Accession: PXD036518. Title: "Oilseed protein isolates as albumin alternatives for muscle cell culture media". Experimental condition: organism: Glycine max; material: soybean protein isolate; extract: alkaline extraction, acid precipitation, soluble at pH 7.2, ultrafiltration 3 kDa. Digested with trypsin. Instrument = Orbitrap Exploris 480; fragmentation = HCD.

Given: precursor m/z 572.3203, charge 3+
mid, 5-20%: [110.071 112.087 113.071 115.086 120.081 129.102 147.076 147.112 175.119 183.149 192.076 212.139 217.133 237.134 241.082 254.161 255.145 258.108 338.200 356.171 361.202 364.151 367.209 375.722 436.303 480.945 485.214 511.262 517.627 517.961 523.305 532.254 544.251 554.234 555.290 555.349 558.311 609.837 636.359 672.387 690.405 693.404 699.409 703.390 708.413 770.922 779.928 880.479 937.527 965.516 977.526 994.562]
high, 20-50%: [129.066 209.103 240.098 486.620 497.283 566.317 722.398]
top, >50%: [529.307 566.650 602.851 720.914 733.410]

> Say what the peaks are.
175.119  y(1) +R
497.283  y(4) +PQP
375.722  y(6)²⁺ +PR
994.562  y(8) +PF
602.851  y(10)²⁺ +PI
486.620  y(12)³⁺ +PR
529.307  y(13)³⁺ +Q
258.108  b(2) +EQ
511.262  b(4) +PR
361.202  b(6)²⁺ +PI
965.516  b(8) +PF
609.837  b(10)²⁺ +PR
722.398  b(12)²⁺ +PQ
770.922  b(13)²⁺ +P
254.161  y(2)-H2O
255.145  y(2)-NH3
636.359  y(5)-NH3
733.410  y(6)-NH3
367.209  y(6)-NH3²⁺
880.479  y(7)-NH3
977.526  y(8)-NH3
672.387  y(11)-NH3²⁺
720.914  y(12)-NH3²⁺
240.098  b(2)-H2O
241.082  b(2)-NH3
703.390  b(6)-H2O
937.527  a(8)
566.317  precursor-H2O³⁺
566.650  precursor-NH3³⁺
112.087  immonium R-NH3
120.081  immonium F

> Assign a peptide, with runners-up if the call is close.
EQPRPIPFPRPQPR
Match probability: 99%
Lower-ranked matches: none found